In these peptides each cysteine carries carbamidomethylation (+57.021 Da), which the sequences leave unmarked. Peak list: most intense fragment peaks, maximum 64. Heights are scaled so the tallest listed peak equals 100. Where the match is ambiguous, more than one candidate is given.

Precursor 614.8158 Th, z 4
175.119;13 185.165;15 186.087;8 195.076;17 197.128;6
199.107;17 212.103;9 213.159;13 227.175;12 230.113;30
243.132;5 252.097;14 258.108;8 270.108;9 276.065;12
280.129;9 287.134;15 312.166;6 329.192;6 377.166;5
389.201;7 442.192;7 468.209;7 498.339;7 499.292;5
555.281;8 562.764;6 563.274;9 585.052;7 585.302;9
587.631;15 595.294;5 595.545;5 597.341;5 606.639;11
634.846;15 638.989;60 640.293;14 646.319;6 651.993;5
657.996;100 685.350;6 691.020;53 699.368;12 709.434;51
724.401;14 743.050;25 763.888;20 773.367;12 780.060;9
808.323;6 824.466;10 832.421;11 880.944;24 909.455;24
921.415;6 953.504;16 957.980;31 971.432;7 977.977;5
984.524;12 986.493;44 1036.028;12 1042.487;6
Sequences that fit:
1. TQGVVGPGPHEEQRPYPQGLPGR: 0.99
Modified residues: none; Chemical formula: C107H166N34O33; Precursor mass error: -0.6 ppm; Backbone bonds with an ion: 14 of 22; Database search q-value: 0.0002; Protein match: Protein bassoon (Bsn, O88737); Species: Mus musculus; Measured neutral mass: 2455.234 Da
Fragment ions:
658.00 y18+++
638.99 y17+++
691.02 y19+++
986.49 y18++
957.98 y17++
230.11 b2+
743.05 y21+++
909.46 y16++
880.94 y15++
763.89 y13++
634.85 y11++
287.13 b3+
587.63 y15+++
175.12 y1+
699.37 y12++
1036.03 y19++
984.52 y9+
606.64 y16+++
832.42 y14++
270.11 b3-NH3+
212.10 b2-H2O+
258.11 EQ internal
555.28 y14+++
186.09 QG internal
1042.49 b11-NH3+
312.17 y3-NH3+
329.19 y3+
977.98 y18-NH3++

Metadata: The sample was sourced from Mus musculus. Experimental condition: genotype: wild type. The protease used was trypsin. Fragmentation: HCD; instrument: Q Exactive Plus.